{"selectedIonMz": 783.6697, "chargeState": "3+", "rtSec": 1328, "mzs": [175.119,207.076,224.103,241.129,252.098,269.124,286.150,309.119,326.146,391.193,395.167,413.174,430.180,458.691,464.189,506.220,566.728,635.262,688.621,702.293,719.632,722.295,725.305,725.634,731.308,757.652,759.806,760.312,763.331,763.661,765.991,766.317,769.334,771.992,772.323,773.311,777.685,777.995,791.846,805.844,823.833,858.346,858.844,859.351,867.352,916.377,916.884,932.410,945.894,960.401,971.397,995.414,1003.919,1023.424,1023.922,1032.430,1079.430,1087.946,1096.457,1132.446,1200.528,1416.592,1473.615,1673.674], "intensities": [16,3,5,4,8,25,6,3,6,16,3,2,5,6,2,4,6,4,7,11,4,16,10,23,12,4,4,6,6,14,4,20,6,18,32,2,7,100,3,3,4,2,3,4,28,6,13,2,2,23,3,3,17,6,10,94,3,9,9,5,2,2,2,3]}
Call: R[Deamidated]QGSSVSQDRDSEGHSEDSER
Posterior probability: 0.90
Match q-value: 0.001
Source protein: Filaggrin (FLG, P20930)
Location: 1589-1609
Taxon: Homo sapiens
Measured neutral mass: 2347.987 Da
Explained peaks: y1 = 175.119; b2-NH3 = 269.124; b2 = 286.150; b3-NH3 = 326.146; y3 = 391.193; b4-NH3 = 413.174; y7 2+ = 430.180; y8 2+ = 458.691; y4 = 506.220; y10 2+ = 566.728; y5 = 635.262; y19 3+ = 688.621; y12 2+ = 702.293; y6 = 722.295; y20 3+ = 731.308; y13 2+ = 759.806; y13 2+ M+1 = 760.312; p-NH3 3+ = 777.995; b15-NH3 2+ = 805.844; y14 2+ = 823.833; y15-H2O 2+ = 858.346; y15-NH3 2+ = 858.844; y7 = 859.351; y15 2+ = 867.352; y8 = 916.377; y16 2+ = 916.884; y17 2+ = 960.401; b18-NH3 2+ = 971.397; y18 2+ = 1003.919; b19 2+ = 1023.424; y19-NH3 2+ = 1023.922; y19 2+ = 1032.430; b20-NH3 2+ = 1079.430; b20 2+ = 1087.946; y20 2+ = 1096.457; y10 = 1132.446; b11-NH3 = 1200.528; b13-NH3 = 1416.592; b14-NH3 = 1473.615

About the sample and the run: Species sampled: Homo sapiens. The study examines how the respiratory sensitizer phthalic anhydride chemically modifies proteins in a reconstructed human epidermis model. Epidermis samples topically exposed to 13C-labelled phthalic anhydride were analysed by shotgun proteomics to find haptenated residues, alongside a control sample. Experimental condition: material: reconstructed human epidermis. The peptides come from proteins digested with trypsin. Instrument for these spectra: Q Exactive HF.